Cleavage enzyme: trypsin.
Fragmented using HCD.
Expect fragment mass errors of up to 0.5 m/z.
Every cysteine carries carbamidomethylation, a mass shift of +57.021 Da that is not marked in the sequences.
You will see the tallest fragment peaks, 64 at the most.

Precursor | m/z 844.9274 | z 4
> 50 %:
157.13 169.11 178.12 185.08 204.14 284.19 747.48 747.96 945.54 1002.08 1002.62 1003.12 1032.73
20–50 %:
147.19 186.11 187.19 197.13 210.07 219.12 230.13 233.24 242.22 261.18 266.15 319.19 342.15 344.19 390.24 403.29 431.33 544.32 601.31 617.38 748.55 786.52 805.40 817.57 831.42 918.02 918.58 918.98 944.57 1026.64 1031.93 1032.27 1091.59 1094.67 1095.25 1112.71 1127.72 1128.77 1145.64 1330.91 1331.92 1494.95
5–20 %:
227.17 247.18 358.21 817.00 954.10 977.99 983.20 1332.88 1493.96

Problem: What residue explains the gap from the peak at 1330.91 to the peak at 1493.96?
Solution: The interval measures 163.05 and matches tyrosine (Y), residue mass 163.06.

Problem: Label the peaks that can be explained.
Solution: [(147.19, "y1 +K"), (204.14, "y2 +G"), (319.19, "y3 +D"), (390.24, "y4 +A"), (617.38, "y6 +NI"), (817.57, "y8 +TV"), (1330.91, "y12"), (1493.96, "y13 +Y"), (747.48, "y13++"), (918.02, "y16++ +PED"), (1002.08, "y18++ +PA"), (1094.67, "y20++ +GK"), (945.54, "y25+++"), (983.20, "y26+++ +L"), (1032.27, "y27+++ +F"), (185.08, "b2 +SP"), (284.19, "b3 +V"), (431.33, "b4 +F"), (544.32, "b5 +L"), (944.57, "y17-H2O++"), (266.15, "b3-H2O"), (157.13, "a2"), (403.29, "a4"), (1331.92, "y12 isotope")]

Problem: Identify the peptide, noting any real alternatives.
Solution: SPVFLYEDHTGKPAPEDYPLFRTVNIADGK (near certain)

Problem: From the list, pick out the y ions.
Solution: y1, y2, y3, y4, y6, y8, y12, y13, y16, y18, y20, y25, y26 and y27.